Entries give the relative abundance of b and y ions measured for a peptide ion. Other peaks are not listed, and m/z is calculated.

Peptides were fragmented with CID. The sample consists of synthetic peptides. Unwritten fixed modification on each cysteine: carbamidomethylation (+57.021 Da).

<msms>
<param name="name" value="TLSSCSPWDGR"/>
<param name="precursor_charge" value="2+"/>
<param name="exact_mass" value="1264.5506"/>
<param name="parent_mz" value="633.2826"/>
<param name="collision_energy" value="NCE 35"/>
<mz>215.139 232.140 302.171 347.167 359.169 389.203 439.185 482.701 526.217 533.247 549.234 582.759 717.331 733.319 877.362 919.398 964.394 1034.425 1051.426 1091.446</mz>
<rel_int>14.7 20.0 7.4 9.5 3.2 5.3 12.6 3.2 77.9 6.3 8.4 8.4 52.6 3.2 21.1 6.3 26.3 13.7 100.0 6.3</rel_int>
<annotation>"b2" "y2" "b3" "y3" "y6²⁺" "b4" "y7²⁺" "y8²⁺" "y9²⁺" "y4" "b5" "y10²⁺" "y6" "b7" "y7" "b8" "y8" "b9" "y9" "b10"</annotation>
</msms>

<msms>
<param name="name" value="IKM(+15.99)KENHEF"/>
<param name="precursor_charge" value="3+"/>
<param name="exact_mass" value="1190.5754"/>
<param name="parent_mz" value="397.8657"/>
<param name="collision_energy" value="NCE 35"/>
<mz>166.086 242.186 259.162 295.129 323.683 338.140 380.705 389.222 432.188 449.234 475.705 513.755 517.317 539.753 546.231 675.273</mz>
<rel_int>30.2 13.2 1.9 3.8 11.3 3.8 1.9 5.7 3.8 73.6 81.2 100.0 1.9 92.4 7.6 5.7</rel_int>
<annotation>"y1" "b2" "b4²⁺" "y2" "b5²⁺" "y5²⁺" "b6²⁺" "b3" "y3" "b7²⁺" "y7²⁺" "b8²⁺" "b4" "y8²⁺" "y4" "y5"</annotation>
</msms>

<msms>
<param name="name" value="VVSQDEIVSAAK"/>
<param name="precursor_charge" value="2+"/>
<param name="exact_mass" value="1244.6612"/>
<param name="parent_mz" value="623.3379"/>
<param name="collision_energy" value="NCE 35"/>
<mz>199.144 218.150 286.176 289.187 376.219 414.235 416.724 475.287 480.753 524.269 529.262 573.804 588.372 658.304 717.414 771.388 832.441 870.457 957.489 960.500 1028.526 1047.532 1099.563 1146.600</mz>
<rel_int>10.0 2.0 2.0 3.0 18.0 2.0 2.0 9.0 1.0 66.0 5.0 10.0 7.0 2.0 9.0 4.0 23.0 9.0 2.0 8.0 2.0 100.0 3.0 1.0</rel_int>
<annotation>"b2" "y2" "b3" "y3" "y4" "b4" "y8²⁺" "y5" "y9²⁺" "y10²⁺" "b5" "y11²⁺" "y6" "b6" "y7" "b7" "y8" "b8" "b9" "y9" "b10" "y10" "b11" "y11"</annotation>
</msms>

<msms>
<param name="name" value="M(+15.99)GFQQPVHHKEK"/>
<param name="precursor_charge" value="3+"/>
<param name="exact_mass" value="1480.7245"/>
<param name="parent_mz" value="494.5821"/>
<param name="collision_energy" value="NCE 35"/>
<mz>205.064 276.155 339.688 352.133 437.748 471.219 480.191 541.309 565.807 603.795 608.250 639.341 668.317 678.368</mz>
<rel_int>15.0 5.0 5.0 35.0 40.0 15.0 25.0 10.0 65.0 15.0 10.0 90.0 100.0 20.0</rel_int>
<annotation>"b2" "y2" "y5²⁺" "b3" "y7²⁺" "b8²⁺" "b4" "y4" "y9²⁺" "b10²⁺" "b5" "y10²⁺" "b11²⁺" "y5"</annotation>
</msms>

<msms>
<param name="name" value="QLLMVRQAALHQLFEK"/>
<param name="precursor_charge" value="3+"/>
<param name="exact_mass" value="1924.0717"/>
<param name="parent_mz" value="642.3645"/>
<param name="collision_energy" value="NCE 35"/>
<mz>242.150 276.155 355.234 401.216 423.224 457.758 470.773 486.274 493.277 506.292 528.795 536.308 562.834 585.343 592.825 631.364 664.366 670.875 695.393 720.410 741.444 751.935 785.930 801.425 825.469 842.472 889.990 899.014 914.509 940.540 985.547 1011.577 1056.584 1124.661</mz>
<rel_int>7.1 7.1 7.1 25.0 10.7 3.6 7.1 3.6 14.3 7.1 7.1 10.7 10.7 14.3 7.1 50.0 17.9 17.9 7.1 21.4 7.1 10.7 35.7 25.0 10.7 100.0 46.4 14.3 14.3 3.6 10.7 3.6 3.6 7.1</rel_int>
<annotation>"b2" "y2" "b3" "y6²⁺" "y3" "y7²⁺" "b8²⁺" "b4" "y8²⁺" "b9²⁺" "y9²⁺" "y4" "b10²⁺" "b5" "y10²⁺" "b11²⁺" "y5" "y11²⁺" "b12²⁺" "y12²⁺" "b6" "b13²⁺" "y13²⁺" "y6" "b14²⁺" "y14²⁺" "b15²⁺" "y15²⁺" "y7" "b8" "y8" "b9" "y9" "b10"</annotation>
</msms>

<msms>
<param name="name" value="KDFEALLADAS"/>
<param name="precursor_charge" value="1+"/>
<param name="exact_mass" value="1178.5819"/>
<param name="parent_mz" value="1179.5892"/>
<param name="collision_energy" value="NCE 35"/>
<mz>520.240 591.277 704.361 789.399 817.445 888.483 936.467 1003.509 1074.547</mz>
<rel_int>3.0 6.0 20.0 5.0 42.0 60.0 2.0 77.0 100.0</rel_int>
<annotation>"b4" "b5" "b6" "y8" "b7" "b8" "y9" "b9" "b10"</annotation>
</msms>

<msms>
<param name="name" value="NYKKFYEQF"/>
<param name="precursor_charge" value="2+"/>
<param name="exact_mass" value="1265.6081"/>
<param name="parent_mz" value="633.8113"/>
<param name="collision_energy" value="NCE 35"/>
<mz>278.114 294.145 341.190 406.208 423.187 431.211 487.243 495.258 534.303 551.272 576.790 586.251 681.372 733.319 844.435 861.414 973.478 989.509 1101.536 1152.572</mz>
<rel_int>32.0 33.0 6.0 19.0 10.0 5.0 30.0 29.0 40.0 96.0 79.0 19.0 28.0 14.0 38.0 74.0 68.0 100.0 2.0 3.0</rel_int>
<annotation>"b2" "y2" "b5²⁺" "b3" "y3" "y6²⁺" "b7²⁺" "y7²⁺" "b4" "b8²⁺" "y8²⁺" "y4" "b5" "y5" "b6" "y6" "b7" "y7" "b8" "y8"</annotation>
</msms>

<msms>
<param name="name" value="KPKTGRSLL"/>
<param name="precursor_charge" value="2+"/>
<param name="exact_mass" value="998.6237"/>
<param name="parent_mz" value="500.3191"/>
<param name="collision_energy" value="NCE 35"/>
<mz>226.155 228.152 245.186 334.714 354.250 378.230 387.745 434.772 436.272 455.298 488.319 545.341 646.388 755.452 774.483 871.536</mz>
<rel_int>43.0 1.0 1.0 2.0 6.0 6.0 16.0 24.0 100.0 1.0 3.0 13.0 46.0 2.0 70.0 59.0</rel_int>
<annotation>"b2" "b4²⁺" "y2" "b6²⁺" "b3" "b7²⁺" "y7²⁺" "b8²⁺" "y8²⁺" "b4" "y4" "y5" "y6" "b7" "y7" "y8"</annotation>
</msms>